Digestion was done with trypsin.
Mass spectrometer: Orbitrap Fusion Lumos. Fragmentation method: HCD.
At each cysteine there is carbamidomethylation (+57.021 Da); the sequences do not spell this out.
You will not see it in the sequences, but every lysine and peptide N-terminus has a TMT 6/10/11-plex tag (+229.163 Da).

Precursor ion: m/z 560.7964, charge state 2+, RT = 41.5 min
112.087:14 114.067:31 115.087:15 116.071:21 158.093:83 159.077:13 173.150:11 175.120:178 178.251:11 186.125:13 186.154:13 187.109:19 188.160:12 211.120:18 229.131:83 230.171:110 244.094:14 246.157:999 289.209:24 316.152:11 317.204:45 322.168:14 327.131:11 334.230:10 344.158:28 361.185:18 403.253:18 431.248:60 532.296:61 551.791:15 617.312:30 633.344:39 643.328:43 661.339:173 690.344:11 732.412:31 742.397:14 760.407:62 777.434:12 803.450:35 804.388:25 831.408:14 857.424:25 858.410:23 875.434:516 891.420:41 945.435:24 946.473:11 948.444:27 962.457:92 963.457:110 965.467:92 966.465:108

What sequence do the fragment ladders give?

For the precursor at m/z 560.7964 in charge state 2+, the neutral mass is 1119.578 Da.

For the y series, read from the C-terminus and start from water plus a proton (19.018):
y1 175.120: +156.102 = R
y2 246.157: +71.037 = A
y3 361.185: +115.028 = D
y(n) 690.344: +329.159 = a gap that this step does not resolve
y(n) 804.388: +114.044 = N
Taking the last y ion from MH+ leaves 316.20 = S with the terminal +229.16

b ions: N-terminus first, starting mass one proton (1.007):
b1 317.204: +316.197 = S with the terminal +229.16
b2 431.248: +114.044 = N
b4 661.339: +230.091 = a gap that fits E + T, or M + V (order open)
b5 760.407: +99.068 = V
b6 875.434: +115.027 = D
b7 946.473: +71.039 = A
(MH+ - H2O) less the final b ion: 156.10 = R

The steps fix SN<gap 230.091>VDAR, where a mass stands for residues that they leave open.

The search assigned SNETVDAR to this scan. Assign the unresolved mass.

ET accounts for the 230.091 gap (calc. 230.090).
The whole peptide comes to 1119.572 Da, against 1119.578 measured.

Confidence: 98%
Peak assignments:
y1	175.120
y2	246.157
y3	361.185
y6	690.344
y7	804.388
b1	317.204
b2	431.248
b4	661.339
b5	760.407
b6	875.434
b7	946.473
y1-NH3	158.093
y2-NH3	229.131
y3-NH3	344.158
b4-H2O	643.328
b5-H2O	742.397
b6-H2O	857.424
b6-NH3	858.410
a1	289.209
a2	403.253
a3	532.296
a4	633.344
a5	732.412
parent-H2O++	551.791
NE internal	244.094
TVD internal	316.152
imm(R-NH3)	112.087
cleaved tag	230.171